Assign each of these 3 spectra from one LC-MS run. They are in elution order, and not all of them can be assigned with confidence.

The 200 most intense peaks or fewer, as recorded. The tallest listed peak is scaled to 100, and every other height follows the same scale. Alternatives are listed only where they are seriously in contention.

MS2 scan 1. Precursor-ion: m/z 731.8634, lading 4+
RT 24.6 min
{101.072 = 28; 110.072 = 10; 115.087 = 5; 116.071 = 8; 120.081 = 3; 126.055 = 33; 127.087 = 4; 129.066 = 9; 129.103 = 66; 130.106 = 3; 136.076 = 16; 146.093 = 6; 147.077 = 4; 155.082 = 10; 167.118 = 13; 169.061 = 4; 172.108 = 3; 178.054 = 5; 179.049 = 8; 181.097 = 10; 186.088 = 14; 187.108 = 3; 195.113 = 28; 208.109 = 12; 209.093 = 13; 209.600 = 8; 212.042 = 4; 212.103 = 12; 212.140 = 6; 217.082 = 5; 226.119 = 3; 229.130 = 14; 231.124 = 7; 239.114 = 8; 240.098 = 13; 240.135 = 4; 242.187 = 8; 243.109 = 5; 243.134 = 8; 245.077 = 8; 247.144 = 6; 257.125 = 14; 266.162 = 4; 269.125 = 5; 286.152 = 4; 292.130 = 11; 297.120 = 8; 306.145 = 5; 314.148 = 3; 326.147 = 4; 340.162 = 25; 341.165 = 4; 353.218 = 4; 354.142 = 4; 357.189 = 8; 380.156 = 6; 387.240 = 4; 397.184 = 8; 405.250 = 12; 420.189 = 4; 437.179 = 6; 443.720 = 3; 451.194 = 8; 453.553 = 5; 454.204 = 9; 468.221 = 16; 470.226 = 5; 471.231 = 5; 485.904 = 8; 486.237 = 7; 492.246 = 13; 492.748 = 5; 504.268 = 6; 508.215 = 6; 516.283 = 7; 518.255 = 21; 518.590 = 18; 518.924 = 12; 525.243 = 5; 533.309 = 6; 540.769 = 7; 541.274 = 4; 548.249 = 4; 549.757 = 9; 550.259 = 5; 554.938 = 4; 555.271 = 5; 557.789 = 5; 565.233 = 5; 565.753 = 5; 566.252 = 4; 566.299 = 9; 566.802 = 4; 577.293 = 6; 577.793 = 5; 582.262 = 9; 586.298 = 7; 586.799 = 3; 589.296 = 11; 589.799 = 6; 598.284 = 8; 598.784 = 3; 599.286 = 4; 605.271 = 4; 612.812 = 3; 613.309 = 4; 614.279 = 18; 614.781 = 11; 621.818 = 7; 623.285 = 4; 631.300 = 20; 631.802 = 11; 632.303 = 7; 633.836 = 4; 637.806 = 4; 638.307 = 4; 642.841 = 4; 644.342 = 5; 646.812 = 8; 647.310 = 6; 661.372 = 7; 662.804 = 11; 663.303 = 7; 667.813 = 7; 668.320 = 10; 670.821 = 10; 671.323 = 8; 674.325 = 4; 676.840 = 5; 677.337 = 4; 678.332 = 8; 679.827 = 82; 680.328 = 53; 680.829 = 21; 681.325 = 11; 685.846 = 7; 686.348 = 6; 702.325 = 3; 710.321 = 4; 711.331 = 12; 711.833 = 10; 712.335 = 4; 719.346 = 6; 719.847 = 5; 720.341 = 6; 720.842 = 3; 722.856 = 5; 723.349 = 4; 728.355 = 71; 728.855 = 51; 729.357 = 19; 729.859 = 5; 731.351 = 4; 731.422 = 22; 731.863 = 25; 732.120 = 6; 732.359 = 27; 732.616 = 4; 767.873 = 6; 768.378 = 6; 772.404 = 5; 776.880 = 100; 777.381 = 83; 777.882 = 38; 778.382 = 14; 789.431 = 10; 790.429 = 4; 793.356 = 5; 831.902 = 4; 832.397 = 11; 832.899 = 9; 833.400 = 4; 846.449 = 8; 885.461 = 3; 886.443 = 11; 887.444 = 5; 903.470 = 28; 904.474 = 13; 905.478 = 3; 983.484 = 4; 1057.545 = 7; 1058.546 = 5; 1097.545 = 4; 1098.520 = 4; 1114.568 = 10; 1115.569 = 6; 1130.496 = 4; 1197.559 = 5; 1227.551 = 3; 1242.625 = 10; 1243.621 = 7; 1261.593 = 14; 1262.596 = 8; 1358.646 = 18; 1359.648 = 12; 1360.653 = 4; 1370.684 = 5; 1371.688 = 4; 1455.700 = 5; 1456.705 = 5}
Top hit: KLYQQQGGPGGQQPPPPGGEKDSSKDEL via the M+2 peak, 0.99
PTMs: none
Explained intensity: 63%
Peak annotations:
ion	m/z
immonium Q	101.07
int GP-CO	127.09
immonium Y	136.08
int GP	155.08
int PP-CO	167.12
int QG	186.09
int PP	195.11
int GGP	212.10
int DE-CO	217.08
int QP	226.12
int QQ-CO	229.13
b2	242.19
int QGG	243.11
y2-H2O	243.13
int DE	245.08
int QQ	257.13
int GGPG	269.13
int YQ	292.13
int QQG	314.15
int QGGP	340.16
int QGGP iso1	341.17
b3-H2O	387.24
y7^2	397.18
b3	405.25
int YQQ	420.19
y13^3	453.55
int PGGQQ	468.22
y14^3	485.90
y14^3 iso1	486.24
y4	504.27
b4-NH3	516.28
y15^3	518.26
y15^3 iso1	518.59
y15^3 iso2	518.92
b4	533.31
int YQQQ	548.25
b11^2	557.79
b12-H2O^2	612.81
b12-NH3^2	613.31
b12^2	621.82
y12^2	631.30
y12^2 iso1	631.80
y12^2 iso2	632.30
b5-NH3	644.34
b5	661.37
y13-H2O^2	670.82
y13-H2O^2 iso1	671.32
b13-H2O^2	676.84
b13-H2O^2 iso1	677.34
y6	678.33
y13^2	679.83
y13^2 iso1	680.33
y13^2 iso2	680.83
y13^2 iso3	681.33
b13^2	685.85
b13^2 iso1	686.35
y14-H2O^2	719.35
y14-H2O^2 iso1	719.85
y14^2	728.36
y14^2 iso1	728.86
y14^2 iso2	729.36
y14^2 iso3	729.86
y15-H2O^2	767.87
y15-H2O^2 iso1	768.38
b6-NH3	772.40
y15^2	776.88
y15^2 iso1	777.38
y15^2 iso2	777.88
y15^2 iso3	778.38
b6	789.43
b6 iso1	790.43
y7	793.36
y16-H2O^2	831.90
y16-NH3^2	832.40
y16-NH3^2 iso1	832.90
y16-NH3^2 iso2	833.40
b7	846.45
b8-H2O	885.46
b8-NH3	886.44
b8-NH3 iso1	887.44
b8	903.47
b8 iso1	904.47
b8 iso2	905.48
b10	1057.55
b10 iso1	1058.55
b11-NH3	1097.55
b11	1114.57
b11 iso1	1115.57
b12	1242.63
b12 iso1	1243.62
y12	1261.59
y12 iso1	1262.60
y13	1358.65
y13 iso1	1359.65
y13 iso2	1360.65
b13	1370.68
b13 iso1	1371.69
y14	1455.70
y14 iso1	1456.71

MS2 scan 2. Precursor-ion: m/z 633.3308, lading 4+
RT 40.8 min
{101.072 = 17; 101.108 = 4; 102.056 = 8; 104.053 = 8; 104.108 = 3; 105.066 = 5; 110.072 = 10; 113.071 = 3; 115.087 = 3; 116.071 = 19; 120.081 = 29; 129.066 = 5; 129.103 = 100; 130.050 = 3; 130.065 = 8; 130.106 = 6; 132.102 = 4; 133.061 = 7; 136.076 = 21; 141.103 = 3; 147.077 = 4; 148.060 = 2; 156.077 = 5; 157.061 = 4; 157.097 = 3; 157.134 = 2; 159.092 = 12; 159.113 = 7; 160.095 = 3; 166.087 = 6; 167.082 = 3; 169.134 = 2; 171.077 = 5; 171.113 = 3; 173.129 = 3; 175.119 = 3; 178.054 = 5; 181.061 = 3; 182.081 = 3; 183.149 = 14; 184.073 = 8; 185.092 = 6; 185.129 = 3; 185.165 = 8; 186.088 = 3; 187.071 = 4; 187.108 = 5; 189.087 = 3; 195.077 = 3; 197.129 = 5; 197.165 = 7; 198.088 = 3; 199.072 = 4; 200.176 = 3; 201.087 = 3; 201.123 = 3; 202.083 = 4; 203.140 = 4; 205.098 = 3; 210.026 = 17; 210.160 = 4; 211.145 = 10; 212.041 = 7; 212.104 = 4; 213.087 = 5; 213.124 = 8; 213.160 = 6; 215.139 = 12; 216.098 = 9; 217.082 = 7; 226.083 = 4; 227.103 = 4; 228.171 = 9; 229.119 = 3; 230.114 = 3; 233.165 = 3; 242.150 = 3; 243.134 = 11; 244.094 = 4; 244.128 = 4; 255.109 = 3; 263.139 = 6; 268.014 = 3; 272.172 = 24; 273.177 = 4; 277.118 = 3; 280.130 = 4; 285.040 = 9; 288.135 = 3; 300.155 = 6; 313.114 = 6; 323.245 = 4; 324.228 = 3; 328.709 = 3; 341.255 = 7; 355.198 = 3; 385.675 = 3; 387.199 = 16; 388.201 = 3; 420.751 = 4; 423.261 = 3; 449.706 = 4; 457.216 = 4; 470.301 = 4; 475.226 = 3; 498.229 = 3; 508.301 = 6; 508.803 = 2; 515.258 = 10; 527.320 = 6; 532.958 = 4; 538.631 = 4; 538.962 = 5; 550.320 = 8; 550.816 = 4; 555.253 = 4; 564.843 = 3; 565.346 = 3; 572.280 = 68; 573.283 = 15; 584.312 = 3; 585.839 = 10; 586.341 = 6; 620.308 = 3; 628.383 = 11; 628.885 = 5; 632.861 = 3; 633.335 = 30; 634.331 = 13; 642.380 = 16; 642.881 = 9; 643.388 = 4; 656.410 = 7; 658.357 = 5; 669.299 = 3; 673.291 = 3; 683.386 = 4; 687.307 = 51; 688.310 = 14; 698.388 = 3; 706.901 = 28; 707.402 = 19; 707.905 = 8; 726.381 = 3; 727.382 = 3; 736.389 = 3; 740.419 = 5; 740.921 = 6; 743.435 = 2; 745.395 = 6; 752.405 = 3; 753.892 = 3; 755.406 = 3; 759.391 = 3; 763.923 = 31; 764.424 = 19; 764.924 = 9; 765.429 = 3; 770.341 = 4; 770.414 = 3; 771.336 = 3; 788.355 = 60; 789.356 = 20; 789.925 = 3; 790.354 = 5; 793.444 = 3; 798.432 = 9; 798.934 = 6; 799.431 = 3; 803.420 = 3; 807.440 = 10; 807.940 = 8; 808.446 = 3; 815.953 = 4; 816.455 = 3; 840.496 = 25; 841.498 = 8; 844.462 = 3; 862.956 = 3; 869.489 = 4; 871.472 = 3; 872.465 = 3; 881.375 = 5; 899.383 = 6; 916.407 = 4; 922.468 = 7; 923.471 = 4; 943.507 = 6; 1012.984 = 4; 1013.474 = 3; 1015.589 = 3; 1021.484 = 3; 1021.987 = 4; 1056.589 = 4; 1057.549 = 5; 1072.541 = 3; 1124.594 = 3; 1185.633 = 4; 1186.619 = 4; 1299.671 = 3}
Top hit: KVLEGMSVVRAIENSQTDGQDRP via the M+1 peak, 0.90
PTMs: none
Explained intensity: 54%
Peak annotations:
ion	m/z
immonium Q	101.07
a1	101.11
immonium E	102.06
immonium M	104.05
y1	116.07
int AI-CO	157.13
int SV-CO	159.11
int NS-H2O	184.07
int AI	185.13
int VL-CO	185.17
int GQ	186.09
int EG	187.07
int SV	187.11
int TD-CO	189.09
int SQ-H2O	198.09
int TD-H2O	199.07
a2	200.18
int NS	202.08
b2-H2O	210.16
b2-NH3	211.15
int QT-H2O	212.10
int VL	213.16
int LE-CO	215.14
int SQ	216.10
int TD	217.08
int EN-H2O	226.08
b2	228.17
int QT	230.11
int LE	243.13
int EN	244.09
y2	272.17
y2 iso1	273.18
int LEG	300.16
b3-H2O	323.25
b3-NH3	324.23
b3	341.26
y7-H2O^2	385.68
y3	387.20
y3 iso1	388.20
y8-H2O^2	449.71
int GQDR	457.22
b4	470.30
y4-NH3	498.23
y4	515.26
b5	527.32
b15^3	538.63
b15^3 iso1	538.96
b10^2	550.32
b10^2 iso1	550.82
y5-NH3	555.25
y5	572.28
y5 iso1	573.28
b11^2	585.84
b11^2 iso1	586.34
b12^2	642.38
b12^2 iso1	642.88
b12^2 iso2	643.39
b6	658.36
y6-H2O	669.30
y6	687.31
y6 iso1	688.31
b13-NH3^2	698.39
b13^2	706.90
b13^2 iso1	707.40
b13^2 iso2	707.91
b7-H2O	727.38
b7	745.40
b14-NH3^2	755.41
b14^2	763.92
b14^2 iso1	764.42
b14^2 iso2	764.92
b14^2 iso3	765.43
y7-H2O	770.34
y7	788.36
y7 iso1	789.36
y7 iso2	790.35
b15-H2O^2	798.43
b15-H2O^2 iso1	798.93
b15-H2O^2 iso2	799.43
b15^2	807.44
b15^2 iso1	807.94
b15^2 iso2	808.45
b8	844.46
b16-NH3^2	862.96
b16^2	871.47
y8-NH3	899.38
y8	916.41
y19-H2O^2	1021.48
y19-H2O^2 iso1	1021.99

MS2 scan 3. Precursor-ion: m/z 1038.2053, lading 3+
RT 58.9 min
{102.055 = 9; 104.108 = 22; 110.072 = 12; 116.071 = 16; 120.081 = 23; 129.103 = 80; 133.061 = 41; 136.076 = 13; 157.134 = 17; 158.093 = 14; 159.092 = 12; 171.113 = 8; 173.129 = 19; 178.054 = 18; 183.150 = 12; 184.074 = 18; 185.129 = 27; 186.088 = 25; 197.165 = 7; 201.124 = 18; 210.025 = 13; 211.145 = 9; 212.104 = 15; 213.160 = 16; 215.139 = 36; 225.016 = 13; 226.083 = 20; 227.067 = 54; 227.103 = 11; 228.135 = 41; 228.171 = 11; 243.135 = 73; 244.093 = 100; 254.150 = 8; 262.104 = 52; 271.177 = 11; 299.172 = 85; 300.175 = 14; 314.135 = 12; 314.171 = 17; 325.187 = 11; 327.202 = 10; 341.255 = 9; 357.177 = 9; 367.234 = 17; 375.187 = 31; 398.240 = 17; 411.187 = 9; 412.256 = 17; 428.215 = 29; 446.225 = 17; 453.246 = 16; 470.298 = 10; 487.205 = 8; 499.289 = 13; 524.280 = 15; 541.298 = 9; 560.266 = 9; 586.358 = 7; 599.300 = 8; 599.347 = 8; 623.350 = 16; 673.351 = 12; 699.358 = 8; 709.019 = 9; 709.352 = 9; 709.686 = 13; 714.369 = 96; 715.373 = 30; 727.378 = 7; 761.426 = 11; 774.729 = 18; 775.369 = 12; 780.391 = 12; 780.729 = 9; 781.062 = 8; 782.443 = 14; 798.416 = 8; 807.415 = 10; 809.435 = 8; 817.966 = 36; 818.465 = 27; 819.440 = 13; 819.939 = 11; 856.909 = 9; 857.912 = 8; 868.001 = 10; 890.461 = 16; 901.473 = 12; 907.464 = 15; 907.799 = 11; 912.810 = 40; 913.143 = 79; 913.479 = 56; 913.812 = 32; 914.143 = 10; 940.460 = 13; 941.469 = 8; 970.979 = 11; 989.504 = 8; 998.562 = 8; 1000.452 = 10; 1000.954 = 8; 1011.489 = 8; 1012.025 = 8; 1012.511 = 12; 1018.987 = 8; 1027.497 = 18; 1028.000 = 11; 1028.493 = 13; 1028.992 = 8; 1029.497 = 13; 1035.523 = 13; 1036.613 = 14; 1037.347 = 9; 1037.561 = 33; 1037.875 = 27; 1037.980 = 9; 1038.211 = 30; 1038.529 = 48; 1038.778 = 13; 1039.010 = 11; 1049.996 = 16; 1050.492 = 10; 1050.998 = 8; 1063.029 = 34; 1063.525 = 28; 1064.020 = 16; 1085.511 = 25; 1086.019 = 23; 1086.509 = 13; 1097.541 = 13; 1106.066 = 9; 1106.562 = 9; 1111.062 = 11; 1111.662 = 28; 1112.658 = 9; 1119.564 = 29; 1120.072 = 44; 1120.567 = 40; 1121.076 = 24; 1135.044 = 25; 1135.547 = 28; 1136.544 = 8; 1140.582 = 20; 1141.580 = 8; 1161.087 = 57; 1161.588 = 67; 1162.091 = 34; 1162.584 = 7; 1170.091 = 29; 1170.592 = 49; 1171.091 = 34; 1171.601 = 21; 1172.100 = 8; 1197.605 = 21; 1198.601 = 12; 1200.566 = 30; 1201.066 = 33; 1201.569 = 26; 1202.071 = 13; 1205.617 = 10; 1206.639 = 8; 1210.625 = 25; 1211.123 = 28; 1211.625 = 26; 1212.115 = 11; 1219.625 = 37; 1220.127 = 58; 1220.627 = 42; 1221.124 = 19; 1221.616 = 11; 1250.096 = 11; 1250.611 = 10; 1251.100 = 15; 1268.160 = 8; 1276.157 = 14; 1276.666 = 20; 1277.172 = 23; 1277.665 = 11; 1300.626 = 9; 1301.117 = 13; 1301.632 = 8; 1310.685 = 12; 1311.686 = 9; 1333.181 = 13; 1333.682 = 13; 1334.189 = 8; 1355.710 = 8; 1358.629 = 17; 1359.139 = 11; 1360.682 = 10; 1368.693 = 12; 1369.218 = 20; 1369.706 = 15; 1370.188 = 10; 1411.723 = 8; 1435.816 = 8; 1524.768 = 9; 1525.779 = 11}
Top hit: KVLEEDPESLGLSDAEARNALTVLNALEN via the M+2 peak, 0.50; else KVLEEDPESIGLSDAEARNALTVLNALEN via the M+2 peak, 0.50
Peak annotations under the best match:
ion	m/z
immonium E	102.06
y1	133.06
b2-NH3	211.15
b2	228.17
y2-H2O	244.09
y2	262.10
int NAL	299.17
int NAL iso1	300.18
int PES	314.14
int ALE	314.17
int VLN	327.20
b3	341.26
y3-H2O	357.18
y3	375.19
int VLNA	398.24
int LNAL	412.26
y4-H2O	428.22
y4	446.23
b4	470.30
int LEED	487.21
y5	560.27
b11^2	599.30
b5	599.35
y6	673.35
b13^2	699.36
b6	714.37
b6 iso1	715.37
b16^2	856.91
b8	940.46
b8 iso1	941.47
b19-NH3^2	1018.99
b9	1027.50
b9 iso1	1028.49
b9 iso2	1029.50
b20^2	1063.03
b20^2 iso1	1063.53
b20^2 iso2	1064.02
b21-NH3^2	1111.06
b21^2	1119.56
b21^2 iso1	1120.07
b21^2 iso2	1120.57
b21^2 iso3	1121.08
b10	1140.58
b10 iso1	1141.58
b22-H2O^2	1161.09
b22-H2O^2 iso1	1161.59
b22-H2O^2 iso2	1162.09
b22-H2O^2 iso3	1162.58
b22^2	1170.09
b22^2 iso1	1170.59
b22^2 iso2	1171.09
b22^2 iso3	1171.60
b11	1197.61
b11 iso1	1198.60
b23-H2O^2	1210.63
b23-H2O^2 iso1	1211.12
b23-H2O^2 iso2	1211.63
b23^2	1219.63
b23^2 iso1	1220.13
b23^2 iso2	1220.63
b23^2 iso3	1221.12
b24^2	1276.16
b24^2 iso1	1276.67
b24^2 iso2	1277.17
b24^2 iso3	1277.67
b12	1310.69
b12 iso1	1311.69
b25^2	1333.18
b25^2 iso1	1333.68
b25^2 iso2	1334.19
b26^2	1368.69

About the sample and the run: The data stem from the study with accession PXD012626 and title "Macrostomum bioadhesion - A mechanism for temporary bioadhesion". The sample was taken from Macrostomum lignano. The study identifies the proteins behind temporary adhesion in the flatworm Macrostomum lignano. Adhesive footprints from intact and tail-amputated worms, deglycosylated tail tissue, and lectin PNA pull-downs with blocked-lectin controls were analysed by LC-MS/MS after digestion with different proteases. Digest: Lys-N. Acquisition: HCD on Q Exactive.